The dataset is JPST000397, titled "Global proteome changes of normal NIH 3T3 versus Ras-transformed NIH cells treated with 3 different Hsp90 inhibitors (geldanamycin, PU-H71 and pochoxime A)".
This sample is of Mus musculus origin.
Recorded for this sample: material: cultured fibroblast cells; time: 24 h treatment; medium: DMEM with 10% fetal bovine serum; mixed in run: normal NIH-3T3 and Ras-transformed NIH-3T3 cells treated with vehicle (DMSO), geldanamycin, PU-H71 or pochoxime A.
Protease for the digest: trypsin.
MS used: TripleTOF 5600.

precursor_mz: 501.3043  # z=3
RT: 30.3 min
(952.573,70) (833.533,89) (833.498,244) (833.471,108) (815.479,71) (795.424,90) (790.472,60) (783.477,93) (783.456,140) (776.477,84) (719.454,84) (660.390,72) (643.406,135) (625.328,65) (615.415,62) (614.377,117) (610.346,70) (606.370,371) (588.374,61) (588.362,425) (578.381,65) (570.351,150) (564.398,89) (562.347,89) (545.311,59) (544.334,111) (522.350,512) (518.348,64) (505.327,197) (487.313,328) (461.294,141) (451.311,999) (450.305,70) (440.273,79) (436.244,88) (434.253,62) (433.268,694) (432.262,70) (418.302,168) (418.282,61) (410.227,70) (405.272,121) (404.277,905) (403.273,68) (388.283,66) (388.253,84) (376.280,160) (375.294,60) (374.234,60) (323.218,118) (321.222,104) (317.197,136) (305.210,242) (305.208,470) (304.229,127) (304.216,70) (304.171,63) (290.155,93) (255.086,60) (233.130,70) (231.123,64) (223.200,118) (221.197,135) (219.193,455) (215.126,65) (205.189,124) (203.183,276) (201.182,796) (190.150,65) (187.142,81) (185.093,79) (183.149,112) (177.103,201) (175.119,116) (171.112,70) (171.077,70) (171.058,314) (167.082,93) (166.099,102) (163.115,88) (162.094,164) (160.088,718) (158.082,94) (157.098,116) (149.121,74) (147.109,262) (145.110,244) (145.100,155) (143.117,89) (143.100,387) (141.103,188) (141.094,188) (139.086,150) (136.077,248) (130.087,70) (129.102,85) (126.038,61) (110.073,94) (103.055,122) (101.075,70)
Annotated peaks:
451.311  y1
522.350  y2
783.456  y5
404.277  b1
505.327  b2
606.370  b3
719.454  b4
776.477  b5
833.498  b6
487.313  b2-H2O
588.362  b3-H2O
815.479  b6-H2O
376.280  a1
578.381  a3
305.210  tag ion
Top candidate: [iTRAQ8plex]-VTTLGGFAK[iTRAQ8plex]
Estimated confidence: 99%
Runners-up: none in contention
Molecular formula: C55[13C]14H116N16[15N]2O18
Calculated mass: 1500.9125 Da
Error: -14.3 ppm
Explained intensity: 29%
Protein's organism: Mus musculus
Residues whose order the peaks leave open: none